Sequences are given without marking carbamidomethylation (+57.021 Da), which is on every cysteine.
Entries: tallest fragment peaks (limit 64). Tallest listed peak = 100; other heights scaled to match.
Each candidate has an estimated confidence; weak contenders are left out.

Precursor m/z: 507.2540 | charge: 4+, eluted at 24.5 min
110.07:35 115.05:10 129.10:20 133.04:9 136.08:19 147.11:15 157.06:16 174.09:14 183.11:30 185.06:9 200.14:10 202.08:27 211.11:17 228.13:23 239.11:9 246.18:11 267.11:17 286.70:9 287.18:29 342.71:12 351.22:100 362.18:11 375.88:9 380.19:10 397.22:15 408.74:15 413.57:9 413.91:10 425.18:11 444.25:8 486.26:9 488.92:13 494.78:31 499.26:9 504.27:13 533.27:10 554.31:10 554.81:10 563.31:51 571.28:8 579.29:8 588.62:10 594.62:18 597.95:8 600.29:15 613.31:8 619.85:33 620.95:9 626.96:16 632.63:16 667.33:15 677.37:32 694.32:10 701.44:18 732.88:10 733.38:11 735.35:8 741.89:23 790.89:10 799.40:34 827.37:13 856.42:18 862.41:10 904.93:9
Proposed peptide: LNSNDEDIHTAN[+0.9840]ERRLK
Posterior probability: 0.99
Modifications: deamidation on N12
Calculated mass: 2024.9875 Da
Precursor mass error: -0.3 ppm
Bond coverage: 13 of 16
From protein: Argininosuccinate lyase (ASL, P04424)
Location: 81-97
Protein's organism: Homo sapiens
Neutral mass: 2024.987 Da
Residues the ladder does not order: L1-N2, R14-L16
Identified fragments: 351.22: y5++, 563.31: y9++, 110.07: imm(H), 799.40: y13++, 619.85: y10++, 677.37: y11++, 494.78: y8++, 202.08: int(NS), 228.13: b2, 741.89: y12++, 129.10: y1-H2O, 701.44: y5, 856.42: y14++, 211.11: b2-NH3, 408.74: y6++, 600.29: y15+++, 147.11: y1, 174.09: int(NS-CO), 342.71: y5-NH3++, 733.38: y12-H2O++ isotope, 425.18: int(HTAN[+0.9840]), 732.88: y12-H2O++, 533.27: y13+++, 200.14: a2, 554.81: y9-H2O++ isotope, 790.89: y13-NH3++, 554.31: y9-H2O++, 413.91: y10+++ isotope, 375.88: y9+++, 286.70: y4++, 239.11: int(HT), 413.57: y10+++, 571.28: y14+++, 444.25: y7++

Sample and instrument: Source organism: Homo sapiens. Recorded for this sample: method: Q Exactive, LC-MS/MS. Protein cleavage by trypsin. The spectra were recorded with HCD fragmentation.